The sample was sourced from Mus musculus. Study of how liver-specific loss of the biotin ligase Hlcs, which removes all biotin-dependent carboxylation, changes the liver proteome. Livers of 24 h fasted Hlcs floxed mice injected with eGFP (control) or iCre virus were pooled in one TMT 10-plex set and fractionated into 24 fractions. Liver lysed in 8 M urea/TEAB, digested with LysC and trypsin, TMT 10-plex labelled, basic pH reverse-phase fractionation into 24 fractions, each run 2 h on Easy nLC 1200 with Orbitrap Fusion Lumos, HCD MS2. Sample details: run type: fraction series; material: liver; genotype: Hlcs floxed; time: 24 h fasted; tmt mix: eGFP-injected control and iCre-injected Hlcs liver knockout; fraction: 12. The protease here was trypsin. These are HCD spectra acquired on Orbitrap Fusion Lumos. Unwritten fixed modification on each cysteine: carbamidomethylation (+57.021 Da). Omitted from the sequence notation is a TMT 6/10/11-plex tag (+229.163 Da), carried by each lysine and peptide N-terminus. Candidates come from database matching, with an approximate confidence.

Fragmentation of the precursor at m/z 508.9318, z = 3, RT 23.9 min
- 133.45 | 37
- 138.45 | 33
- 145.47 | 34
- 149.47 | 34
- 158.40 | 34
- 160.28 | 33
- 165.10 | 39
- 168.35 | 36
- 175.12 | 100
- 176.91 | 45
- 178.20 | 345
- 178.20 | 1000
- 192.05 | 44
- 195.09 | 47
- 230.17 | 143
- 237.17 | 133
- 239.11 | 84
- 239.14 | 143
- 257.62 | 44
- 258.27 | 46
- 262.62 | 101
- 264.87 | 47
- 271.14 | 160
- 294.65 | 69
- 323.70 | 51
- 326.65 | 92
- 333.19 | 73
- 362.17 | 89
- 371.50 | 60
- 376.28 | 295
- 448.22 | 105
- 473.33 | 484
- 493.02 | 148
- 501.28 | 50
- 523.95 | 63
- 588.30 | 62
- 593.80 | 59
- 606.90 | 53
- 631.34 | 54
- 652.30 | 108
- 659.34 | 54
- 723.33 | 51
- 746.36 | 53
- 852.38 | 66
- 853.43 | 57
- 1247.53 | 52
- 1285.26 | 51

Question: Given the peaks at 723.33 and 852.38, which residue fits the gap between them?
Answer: The gap is 129.05, which matches glutamate (E), residue mass 129.04.

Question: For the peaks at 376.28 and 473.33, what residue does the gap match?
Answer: Observed difference: 97.05. Matching residue: proline (P). Residue mass: 97.05.

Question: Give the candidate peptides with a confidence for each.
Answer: M[Oxidation]M[Oxidation]QAEEAPK 99%

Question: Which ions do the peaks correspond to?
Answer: [(230.17, "intact tag"), (237.17, "y2(2+)"), (376.28, "y1"), (473.33, "y2"), (501.28, "y7(2+)"), (588.30, "b3-CH4SO"), (652.30, "b3"), (659.34, "b4-CH4SO"), (723.33, "b4"), (852.38, "b5")]

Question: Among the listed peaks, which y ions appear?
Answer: y1, y2 and y7.

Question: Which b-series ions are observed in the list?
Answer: b3, b4 and b5.

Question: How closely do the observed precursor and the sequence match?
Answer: Theory gives m/z 508.9316; the error is then +0.4 ppm.